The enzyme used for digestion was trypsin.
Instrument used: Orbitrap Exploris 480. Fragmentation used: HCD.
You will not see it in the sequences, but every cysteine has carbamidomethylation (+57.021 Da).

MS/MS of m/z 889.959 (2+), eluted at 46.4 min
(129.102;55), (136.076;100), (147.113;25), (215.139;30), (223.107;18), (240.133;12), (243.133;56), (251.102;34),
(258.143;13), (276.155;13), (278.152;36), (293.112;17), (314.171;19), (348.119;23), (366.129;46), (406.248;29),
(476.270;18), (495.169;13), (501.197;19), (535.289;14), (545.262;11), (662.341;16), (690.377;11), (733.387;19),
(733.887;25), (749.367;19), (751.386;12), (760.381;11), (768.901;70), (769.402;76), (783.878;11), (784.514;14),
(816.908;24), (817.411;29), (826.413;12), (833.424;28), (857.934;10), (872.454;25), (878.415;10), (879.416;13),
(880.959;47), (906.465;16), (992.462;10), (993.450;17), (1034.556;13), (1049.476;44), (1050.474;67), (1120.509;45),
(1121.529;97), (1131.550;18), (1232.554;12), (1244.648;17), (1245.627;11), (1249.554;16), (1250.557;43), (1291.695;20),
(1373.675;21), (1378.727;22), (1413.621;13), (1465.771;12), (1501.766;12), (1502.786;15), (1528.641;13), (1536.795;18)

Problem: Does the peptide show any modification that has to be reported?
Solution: The answer is no.

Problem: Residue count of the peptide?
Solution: 16 residues.

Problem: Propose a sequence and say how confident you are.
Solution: IEASSGLSKEEIEKMK [almost certain]

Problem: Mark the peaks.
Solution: {"y1-H2O": 129.102, "y1": 147.113, "a2": 215.139, "int. SGL-H2O": 240.133, "b2": 243.133, "int. SGL": 258.143, "y2": 278.152, "b3": 314.171, "y3": 406.248, "y4": 535.289, "b6": 545.262, "y13^2": 733.387, "y13^2 13C": 733.887, "b14^2": 751.386, "y6-NH3": 760.381, "y14^2": 768.901, "y14^2 13C": 769.402, "b15^2": 816.908, "b15^2 13C": 817.411, "y15^2": 833.424, "p-H2O^2": 880.959, "y7": 906.465, "y8": 1034.556, "b11": 1131.550, "b12": 1244.648, "y11": 1291.695, "b13": 1373.675, "y12": 1378.727, "y13": 1465.771, "b14": 1501.766, "y14": 1536.795}
Another precursor seems to contribute: YSDYEAGNESGESLEK, 2+, precursor 889.37. Ions: b2 251.102, y2 276.155, b3 366.129, y4 476.270, y7 749.367, y8 878.415, y10 1049.476, y11 1120.509, y12 1249.554